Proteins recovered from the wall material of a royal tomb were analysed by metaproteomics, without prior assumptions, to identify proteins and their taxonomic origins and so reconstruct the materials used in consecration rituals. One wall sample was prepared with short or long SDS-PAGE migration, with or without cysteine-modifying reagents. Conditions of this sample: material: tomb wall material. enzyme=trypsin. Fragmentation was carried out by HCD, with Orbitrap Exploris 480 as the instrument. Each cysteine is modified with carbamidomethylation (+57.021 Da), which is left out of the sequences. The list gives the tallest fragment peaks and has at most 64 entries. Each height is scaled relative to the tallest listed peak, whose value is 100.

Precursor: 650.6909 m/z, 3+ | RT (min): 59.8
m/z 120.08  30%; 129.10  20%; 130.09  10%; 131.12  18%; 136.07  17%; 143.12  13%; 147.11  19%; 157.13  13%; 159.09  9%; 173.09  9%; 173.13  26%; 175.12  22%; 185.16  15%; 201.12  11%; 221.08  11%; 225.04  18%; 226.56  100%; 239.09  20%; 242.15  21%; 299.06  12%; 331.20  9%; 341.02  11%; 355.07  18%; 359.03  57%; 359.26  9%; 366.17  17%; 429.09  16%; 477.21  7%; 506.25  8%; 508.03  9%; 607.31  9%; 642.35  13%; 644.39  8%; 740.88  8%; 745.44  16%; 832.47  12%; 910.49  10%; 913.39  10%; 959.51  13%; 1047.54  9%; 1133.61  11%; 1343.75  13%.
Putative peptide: LQVEHPITEASTGIDLVK
Reliability: 0.99
PTMs: none; Molecular formula: C86H144N22O29; Monoisotopic mass: 1949.0470 Da; Mass error: +2.0 ppm; Backbone bonds with an ion: 9 of 17; Observed mass: 1949.051 Da; Residues the ladder does not order: L1-Q2, V3-H5, P6-I7, T8-E9, G13-D15, L16-V17
Peaks accounted for: y1-H2O = 129.10, y1-NH3 = 130.09, y1 = 147.11, b2 = 242.15, y3 = 359.26, int(VEH) = 366.17, b5 = 607.31, y6 = 644.39, y7 = 745.44, y8 = 832.47, y17-NH3++ = 910.49, b9 = 1047.54, y11 = 1133.61, y13 = 1343.75